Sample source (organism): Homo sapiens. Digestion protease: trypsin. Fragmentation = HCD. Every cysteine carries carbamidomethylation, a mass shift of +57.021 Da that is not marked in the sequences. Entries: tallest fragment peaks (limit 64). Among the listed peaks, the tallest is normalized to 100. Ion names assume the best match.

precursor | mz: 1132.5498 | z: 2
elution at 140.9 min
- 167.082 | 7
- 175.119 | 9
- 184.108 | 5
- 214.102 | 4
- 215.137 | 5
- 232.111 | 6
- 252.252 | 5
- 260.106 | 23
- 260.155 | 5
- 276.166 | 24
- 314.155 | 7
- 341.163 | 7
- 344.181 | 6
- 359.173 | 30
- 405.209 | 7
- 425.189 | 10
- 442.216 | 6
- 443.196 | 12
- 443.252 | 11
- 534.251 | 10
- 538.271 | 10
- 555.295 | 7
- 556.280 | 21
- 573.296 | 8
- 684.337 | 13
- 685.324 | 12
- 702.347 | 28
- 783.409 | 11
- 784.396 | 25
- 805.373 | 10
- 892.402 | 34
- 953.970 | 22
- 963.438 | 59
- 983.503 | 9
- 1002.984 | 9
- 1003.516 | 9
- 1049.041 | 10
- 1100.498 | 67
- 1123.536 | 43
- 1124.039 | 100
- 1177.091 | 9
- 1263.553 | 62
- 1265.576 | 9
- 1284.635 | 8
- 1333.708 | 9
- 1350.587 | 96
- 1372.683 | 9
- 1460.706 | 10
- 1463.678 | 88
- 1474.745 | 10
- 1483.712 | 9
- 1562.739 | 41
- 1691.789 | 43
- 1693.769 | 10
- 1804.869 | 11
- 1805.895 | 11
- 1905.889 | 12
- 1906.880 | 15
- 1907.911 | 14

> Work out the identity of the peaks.
| m/z | ion |
|---|---|
| 175.119 | y(1) +R |
| 276.166 | y(2) +T |
| 405.209 | y(3) +E |
| 534.251 | y(4) +E |
| 805.373 | y(7) +AAE |
| 892.402 | y(8) +S |
| 963.438 | y(9) +A |
| 1100.498 | y(10) +H |
| 1263.553 | y(11) +Y |
| 1350.587 | y(12) +S |
| 1463.678 | y(13) +L |
| 1562.739 | y(14) +V |
| 1691.789 | y(15) +E |
| 1804.869 | y(16) +L |
| 1905.889 | y(17) +T |
| 1002.984 | y(18)++ +V |
| 260.106 | b(2) +QM |
| 359.173 | b(3) +V |
| 573.296 | b(5) +TL |
| 702.347 | b(6) +E |
| 1372.683 | b(12) |
| 341.163 | b(3)-H2O |
| 442.216 | b(4)-H2O |
| 443.196 | b(4)-NH3 |
| 555.295 | b(5)-H2O |
| 556.280 | b(5)-NH3 |
| 684.337 | b(6)-H2O |
| 685.324 | b(6)-NH3 |
| 783.409 | b(7)-H2O |
| 784.396 | b(7)-NH3 |
| 1284.635 | b(11)-NH3 |
| 232.111 | a(2) |
| 1123.536 | prec-H2O++ |
| 1124.039 | prec-NH3++ |
| 215.137 | int TL |
| 344.181 | int TLE |
| 443.252 | int VTLE |
| 1906.880 | y(17) iso1 |

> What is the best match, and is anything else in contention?
QMVTLEVLSYHASAAEEETR
Certainty: 99%

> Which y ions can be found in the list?
y1, y2, y3, y4, y7, y8, y9, y10, y11, y12, y13, y14, y15, y16, y17 and y18.

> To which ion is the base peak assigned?
It is prec-NH3++ at m/z 1124.039: the whole peptide after loss of ammonia.

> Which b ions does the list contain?
b2, b3, b5, b6 and b12.